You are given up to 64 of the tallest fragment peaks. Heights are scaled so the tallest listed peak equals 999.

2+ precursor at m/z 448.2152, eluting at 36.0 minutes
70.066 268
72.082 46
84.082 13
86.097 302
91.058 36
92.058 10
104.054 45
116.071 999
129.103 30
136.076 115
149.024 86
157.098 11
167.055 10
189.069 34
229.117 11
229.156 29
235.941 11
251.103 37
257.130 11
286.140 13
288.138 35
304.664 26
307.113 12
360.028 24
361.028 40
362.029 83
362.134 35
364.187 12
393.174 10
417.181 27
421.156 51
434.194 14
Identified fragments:
- y(1) +P, 116.071
- y(2) +L, 229.156
- b(2) +MG, 189.069
- b(3) +V, 288.138
- b(4) +E, 417.181
- internal-GV-CO, 129.103
- internal-GV, 157.098
- internal-VE, 229.117
- internal-SY, 251.103
- internal-GVE, 286.140
- internal-SYL, 364.187
- imm. P, 70.066
- imm. V, 72.082
- imm. L/I, 86.097
- imm. M, 104.054
- imm. Y, 136.076
Rank 1: MGVESYLP (probable, 95%)
Mods: none | Elemental formula: C40H62N8O13S | Precursor mass error: +0.2 ppm | Protein's organism: Homo sapiens | Observed mass: 894.416 Da | Peptide ends: one end was not made by the enzyme | Residues whose order the peaks leave open: M1-G2, S5-Y6

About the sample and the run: Sample: Homo sapiens. Peptides were produced with trypsin as the protease. Instrument: Q Exactive (fragmentation by HCD).